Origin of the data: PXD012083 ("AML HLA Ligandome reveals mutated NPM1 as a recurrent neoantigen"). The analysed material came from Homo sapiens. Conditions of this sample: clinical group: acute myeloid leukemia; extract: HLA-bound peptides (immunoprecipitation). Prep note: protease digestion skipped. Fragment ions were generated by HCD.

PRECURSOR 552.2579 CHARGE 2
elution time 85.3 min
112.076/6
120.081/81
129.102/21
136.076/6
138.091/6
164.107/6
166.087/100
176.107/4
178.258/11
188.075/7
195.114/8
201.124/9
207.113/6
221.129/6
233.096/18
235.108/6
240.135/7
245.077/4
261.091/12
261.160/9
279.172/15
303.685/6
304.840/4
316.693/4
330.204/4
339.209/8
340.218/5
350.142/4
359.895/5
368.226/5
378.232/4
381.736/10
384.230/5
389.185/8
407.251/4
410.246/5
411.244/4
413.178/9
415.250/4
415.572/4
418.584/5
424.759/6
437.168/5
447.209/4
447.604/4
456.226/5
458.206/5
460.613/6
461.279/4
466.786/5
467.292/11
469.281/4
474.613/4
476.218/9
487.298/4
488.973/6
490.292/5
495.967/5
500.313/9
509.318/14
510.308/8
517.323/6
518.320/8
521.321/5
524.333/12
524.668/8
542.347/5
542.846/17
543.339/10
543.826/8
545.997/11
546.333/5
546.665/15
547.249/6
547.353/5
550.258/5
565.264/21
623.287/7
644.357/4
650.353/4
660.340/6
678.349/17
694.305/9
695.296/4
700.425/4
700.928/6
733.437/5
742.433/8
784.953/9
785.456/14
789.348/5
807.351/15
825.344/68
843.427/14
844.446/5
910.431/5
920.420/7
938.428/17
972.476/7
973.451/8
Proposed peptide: MEKSFSDLF (near certain)
Molecular formula: C50H74N10O16S | Calculated monoisotopic mass: 1102.5005 Da | Mass error: +0.7 ppm | Backbone bonds with an ion: 7 of 8 | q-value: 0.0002 | Protein: Transforming acidic coiled-coil-containing protein 3 (TACC3, Q9Y6A5) | Measured neutral mass: 1102.501 Da | Order not shown by the fragments: S6-D7
Explained peaks:
- 120.081: F immonium
- 166.087: y1
- 233.096: a2
- 261.091: b2
- 261.160: y2-H2O
- 279.172: y2
- 389.185: b3
- 413.178: b7^2
- 437.168: SFSD internal
- 458.206: b4-H2O
- 476.218: b4
- 623.287: b5
- 825.344: b7
- 843.427: y7
- 910.431: a8
- 920.420: b8-H2O
- 938.428: b8
- 972.476: y8